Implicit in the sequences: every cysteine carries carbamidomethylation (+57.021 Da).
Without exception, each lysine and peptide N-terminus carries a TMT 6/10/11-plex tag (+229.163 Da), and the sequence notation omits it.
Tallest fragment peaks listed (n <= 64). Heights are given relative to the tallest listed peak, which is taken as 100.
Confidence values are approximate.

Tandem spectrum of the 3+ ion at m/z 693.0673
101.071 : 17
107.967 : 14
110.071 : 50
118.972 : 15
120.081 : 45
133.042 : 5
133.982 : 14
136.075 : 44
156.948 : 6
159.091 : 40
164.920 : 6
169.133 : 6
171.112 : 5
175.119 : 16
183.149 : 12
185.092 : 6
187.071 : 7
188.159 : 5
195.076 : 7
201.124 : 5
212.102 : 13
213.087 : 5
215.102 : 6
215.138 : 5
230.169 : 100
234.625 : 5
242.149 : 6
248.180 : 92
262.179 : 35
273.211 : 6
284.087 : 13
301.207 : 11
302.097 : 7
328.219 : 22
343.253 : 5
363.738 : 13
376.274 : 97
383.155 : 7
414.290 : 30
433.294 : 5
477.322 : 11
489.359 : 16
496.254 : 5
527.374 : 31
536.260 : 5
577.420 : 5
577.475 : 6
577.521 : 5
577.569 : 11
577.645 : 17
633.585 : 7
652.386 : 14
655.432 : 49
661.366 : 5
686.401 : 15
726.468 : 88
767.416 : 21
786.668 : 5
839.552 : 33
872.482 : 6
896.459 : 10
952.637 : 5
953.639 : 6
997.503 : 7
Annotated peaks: 230.169 tag ion, 376.274 y1+, 726.468 b5+, 655.432 b4+, 839.552 b6+, 527.374 b3+, 414.290 b2+, 767.416 y4+, 101.071 Imm-Q, 489.359 y2+, 652.386 y3+, 301.207 b1+, 896.459 y5+, 997.503 y6+, 273.211 a1+, 952.637 b7+
Proposed sequence: ALLQAILQTEDM[Dioxidation]LK (good)
Modifications: dioxidation on M12
Molecular formula: C86[13C]8H163N19[15N]2O28S
Monoisotopic mass: 2076.1906 Da
Matched intensity: 45%
Bonds covered: 13 of 13
Source protein: Desmoplakin (Dsp, E9Q557)
Location: 784-797
Taxon: Mus musculus

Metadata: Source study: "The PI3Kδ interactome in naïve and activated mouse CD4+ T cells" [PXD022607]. The origin of the sample is Mus musculus. The sample: material: CD4+ T cell blasts; extract: streptavidin affinity purification; mixed: p110δ-AviTag vs control pull-down, unstimulated vs TCR-stimulated. Enzyme used for proteolysis: trypsin. Precursors were fragmented using HCD; instrument: Q Exactive Plus.